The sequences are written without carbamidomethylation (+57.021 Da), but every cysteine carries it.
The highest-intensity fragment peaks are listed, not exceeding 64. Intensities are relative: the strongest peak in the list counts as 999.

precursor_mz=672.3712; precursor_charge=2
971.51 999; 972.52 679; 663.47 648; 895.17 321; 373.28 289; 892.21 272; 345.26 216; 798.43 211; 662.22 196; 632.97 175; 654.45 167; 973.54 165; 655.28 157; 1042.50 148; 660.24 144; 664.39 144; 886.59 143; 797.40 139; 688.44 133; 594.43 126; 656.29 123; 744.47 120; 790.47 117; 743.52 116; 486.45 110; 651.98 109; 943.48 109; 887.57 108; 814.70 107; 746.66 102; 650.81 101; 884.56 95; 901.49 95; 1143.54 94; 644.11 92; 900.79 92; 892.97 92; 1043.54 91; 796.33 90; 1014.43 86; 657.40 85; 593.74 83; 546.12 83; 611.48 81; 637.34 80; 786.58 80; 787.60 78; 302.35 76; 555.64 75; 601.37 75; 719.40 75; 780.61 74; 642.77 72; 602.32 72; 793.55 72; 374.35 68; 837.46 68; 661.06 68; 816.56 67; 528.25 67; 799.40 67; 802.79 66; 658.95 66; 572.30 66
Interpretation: GPFAPSVSPFPLK (0.99)
Mods: none
Molecular formula: C66H98N14O16
Backbone bonds with an ion: 5 of 12
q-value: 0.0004
Species: Magallana gigas
Annotation:
971.51 999 <y(9)>; 972.52 679 <y(9) iso1>; 663.47 648 <parent-H2O(2+)>; 895.17 321 <unknown>; 373.28 289 <b(4)>; 892.21 272 <unknown>; 345.26 216 <unknown>; 798.43 211 <unknown>; 662.22 196 <unknown>; 632.97 175 <unknown>; 654.45 167 <unknown>; 973.54 165 <unknown>; 655.28 157 <unknown>; 1042.50 148 <y(10)>; 660.24 144 <unknown>; 664.39 144 <unknown>; 886.59 143 <unknown>; 797.40 139 <unknown>; 688.44 133 <y(6)>; 594.43 126 <unknown>; 656.29 123 <unknown>; 744.47 120 <unknown>; 790.47 117 <unknown>; 743.52 116 <b(8)>; 486.45 110 <y(9)(2+) or y(4)-H2O>; 651.98 109 <unknown>; 943.48 109 <unknown>; 887.57 108 <unknown>; 814.70 107 <unknown>; 746.66 102 <unknown>; 650.81 101 <unknown>; 884.56 95 <unknown>; 901.49 95 <unknown>; 1143.54 94 <unknown>; 644.11 92 <y(12)(2+)>; 900.79 92 <unknown>; 892.97 92 <unknown>; 1043.54 91 <y(10) iso1>; 796.33 90 <unknown>; 1014.43 86 <unknown>; 657.40 85 <unknown>; 593.74 83 <unknown>; 546.12 83 <unknown>; 611.48 81 <unknown>; 637.34 80 <unknown>; 786.58 80 <unknown>; 787.60 78 <unknown>; 302.35 76 <b(3)>; 555.64 75 <unknown>; 601.37 75 <y(5)>; 719.40 75 <unknown>; 780.61 74 <unknown>; 642.77 72 <unknown>; 602.32 72 <unknown>; 793.55 72 <unknown>; 374.35 68 <b(4) iso1>; 837.46 68 <unknown>; 661.06 68 <unknown>; 816.56 67 <unknown>; 528.25 67 <unknown>; 799.40 67 <unknown>; 802.79 66 <unknown>; 658.95 66 <unknown>; 572.30 66 <unknown>

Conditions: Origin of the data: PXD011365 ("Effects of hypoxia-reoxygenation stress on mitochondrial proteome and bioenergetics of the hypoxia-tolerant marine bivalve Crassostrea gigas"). Species of origin: Magallana gigas. Sample details: material: gill mitochondria; extract: phosphoprotein-enriched mitochondrial proteins. Enzyme used for proteolysis: trypsin. Fragmentation was done with CID. Low-resolution MS/MS; allow 0.5 m/z on fragment masses.